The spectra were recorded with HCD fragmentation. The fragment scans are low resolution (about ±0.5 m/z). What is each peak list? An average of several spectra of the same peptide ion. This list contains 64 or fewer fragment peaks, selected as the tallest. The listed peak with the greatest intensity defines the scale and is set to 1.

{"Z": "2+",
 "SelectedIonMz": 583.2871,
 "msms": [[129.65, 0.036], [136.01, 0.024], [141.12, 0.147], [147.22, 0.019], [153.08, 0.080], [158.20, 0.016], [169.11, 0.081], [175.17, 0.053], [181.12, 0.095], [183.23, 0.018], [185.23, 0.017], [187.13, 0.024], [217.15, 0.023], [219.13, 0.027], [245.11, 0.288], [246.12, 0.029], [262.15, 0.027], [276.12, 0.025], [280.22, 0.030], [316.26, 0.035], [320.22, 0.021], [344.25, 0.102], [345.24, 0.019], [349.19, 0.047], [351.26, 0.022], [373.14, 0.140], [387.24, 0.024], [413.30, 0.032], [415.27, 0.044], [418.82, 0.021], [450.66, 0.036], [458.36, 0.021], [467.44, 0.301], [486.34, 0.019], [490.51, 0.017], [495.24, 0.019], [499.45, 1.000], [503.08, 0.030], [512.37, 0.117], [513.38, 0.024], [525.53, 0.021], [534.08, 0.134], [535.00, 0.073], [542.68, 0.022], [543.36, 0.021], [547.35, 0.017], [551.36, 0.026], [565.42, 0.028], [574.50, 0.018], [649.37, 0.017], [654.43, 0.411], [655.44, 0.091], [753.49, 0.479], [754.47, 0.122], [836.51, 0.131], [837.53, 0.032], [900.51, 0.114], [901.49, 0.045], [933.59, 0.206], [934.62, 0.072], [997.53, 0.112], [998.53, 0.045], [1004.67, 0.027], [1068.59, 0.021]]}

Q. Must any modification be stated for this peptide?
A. Yes, the peptide carries oxidation on M4.

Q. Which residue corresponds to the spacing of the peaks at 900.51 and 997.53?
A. The separation is 97.02, consistent with proline (P) at residue mass 97.05.

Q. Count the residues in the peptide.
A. 11 amino acid residues.

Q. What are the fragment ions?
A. 499.45 -> y9++ | 753.49 -> y7+ | 654.43 -> y6+ | 245.11 -> y2-NH3+ | 141.12 -> a2+ | 754.47 -> y7+ isotope | 512.37 -> y4+ or b5+ | 900.51 -> y8+ | 997.53 -> y9+ | 655.44 -> y6+ isotope | 169.11 -> b2+ | 175.17 -> y1+ | 349.19 -> y3+ | 901.49 -> y8+ isotope | 998.53 -> y9+ isotope | 413.30 -> b4+ | 262.15 -> y2+ | 1068.59 -> y10+ | 158.20 -> y1-NH3+

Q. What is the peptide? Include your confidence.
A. PAPM(ox)VAAYSSR (confidence 0.99)

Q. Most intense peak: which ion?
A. m/z: 499.45 | Ion: y9++ | Description: the last 9 residues (PMVAAYSSR), charge 2+

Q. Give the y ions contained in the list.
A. y1, y2, y3, y6, y7, y8, y9 and y10.